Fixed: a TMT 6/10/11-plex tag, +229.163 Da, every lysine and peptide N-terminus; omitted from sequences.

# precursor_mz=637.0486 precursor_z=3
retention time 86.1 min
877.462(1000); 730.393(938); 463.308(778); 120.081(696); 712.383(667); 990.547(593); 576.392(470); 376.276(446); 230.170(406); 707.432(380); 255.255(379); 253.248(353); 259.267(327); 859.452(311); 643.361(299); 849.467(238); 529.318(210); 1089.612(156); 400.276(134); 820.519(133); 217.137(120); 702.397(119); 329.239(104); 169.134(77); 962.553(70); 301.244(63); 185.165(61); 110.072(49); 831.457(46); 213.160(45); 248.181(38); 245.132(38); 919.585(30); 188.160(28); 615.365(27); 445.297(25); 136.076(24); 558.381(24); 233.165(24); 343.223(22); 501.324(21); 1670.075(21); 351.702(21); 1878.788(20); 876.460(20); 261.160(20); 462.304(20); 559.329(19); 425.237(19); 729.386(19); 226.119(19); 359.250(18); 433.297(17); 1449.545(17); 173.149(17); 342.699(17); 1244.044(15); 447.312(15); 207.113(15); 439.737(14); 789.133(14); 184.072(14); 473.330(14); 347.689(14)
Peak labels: 376.276 y1 +K; 463.308 y2 +S; 576.392 y3 +L; 707.432 y4 +M; 820.519 y5 +I; 919.585 y6 +V; 329.239 b1 +V; 400.276 b2 +A; 529.318 b3 +E; 643.361 b4 +N; 730.393 b5 +S; 877.462 b6 +F; 990.547 b7 +L; 1089.612 b8 +V; 359.250 y1-17; 445.297 y2-18; 558.381 y3-18; 712.383 b5-18; 859.452 b6-18; 301.244 a1; 501.324 a3; 615.365 a4; 702.397 a5; 849.467 a6; 962.553 a7; 185.165 LV-28 internal; 213.160 LV internal; 217.137 IM-28 internal; 233.165 FL-28 internal; 245.132 IM internal; 261.160 FL internal; 120.081 Imm-F; 230.170 intact tag
Peptide call: VAENSFLVIMLSK
ID confidence: near certain
Chemical formula: C82[13C]8H151N17[15N]2O23S
Monoisotopic mass: 1908.1160 Da
Precursor mass error: +4.2 ppm
Share of listed intensity explained: 84%
Bonds covered: 12 of 12
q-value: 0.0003
Protein: Ubiquitin receptor RAD23 (KIW84_066126, A0A9D4WIP7)
Species: Pisum sativum
Precursor neutral mass: 1908.124 Da

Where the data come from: The sample material stems from Lathyrus oleraceus subsp. oleraceus. Sample details: material: seed protein isolate. Digestion was done with trypsin. Recorded on Q Exactive.